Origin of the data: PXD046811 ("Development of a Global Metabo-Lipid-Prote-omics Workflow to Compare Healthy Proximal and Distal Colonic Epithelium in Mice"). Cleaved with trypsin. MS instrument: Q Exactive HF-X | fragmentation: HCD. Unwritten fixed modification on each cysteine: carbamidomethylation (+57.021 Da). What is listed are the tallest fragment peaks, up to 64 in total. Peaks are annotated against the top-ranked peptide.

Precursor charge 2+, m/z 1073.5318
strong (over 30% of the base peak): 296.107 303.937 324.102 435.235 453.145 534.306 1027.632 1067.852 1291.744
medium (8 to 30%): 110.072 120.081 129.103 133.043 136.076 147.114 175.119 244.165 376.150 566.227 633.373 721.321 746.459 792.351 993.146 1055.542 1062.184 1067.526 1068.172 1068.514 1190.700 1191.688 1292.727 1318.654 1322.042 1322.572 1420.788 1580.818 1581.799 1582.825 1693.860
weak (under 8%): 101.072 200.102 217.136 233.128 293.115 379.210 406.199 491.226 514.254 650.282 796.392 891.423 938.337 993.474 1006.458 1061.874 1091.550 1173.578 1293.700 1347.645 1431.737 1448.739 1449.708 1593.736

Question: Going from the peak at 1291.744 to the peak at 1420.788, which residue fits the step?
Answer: The spacing of 129.044 matches glutamate (E), whose residue mass is 129.043.

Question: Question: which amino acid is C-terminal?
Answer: R = arginine.

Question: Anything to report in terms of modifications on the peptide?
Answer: No, none to report.

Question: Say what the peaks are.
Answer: 175.119 = y1; 435.235 = y3; 534.306 = y4; 633.373 = y5; 746.459 = y6; 1027.632 = y9; 1190.700 = y10; 1291.744 = y11; 1420.788 = y12; 1580.818 = y13; 324.102 = b2; 453.145 = b3; 566.227 = b4; 938.337 = b7-18; 133.043 = a1; 296.107 = a2; 293.115 = int(YE); 406.199 = int(YEL); 136.076 = imm Y

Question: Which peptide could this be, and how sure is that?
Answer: CYELCETYPALLVVPYR
Probability correct: 90%
Lower-ranked matches: nothing close
Probable co-eluting peptide: MIKPFFHSLCDKYSNVVFLEVDVDDCQDVAADCEVK (4+, m/z 1074.00): 147.114 = y1; 650.282 = y5; 721.321 = y6; 891.423 = y8; 1006.458 = y9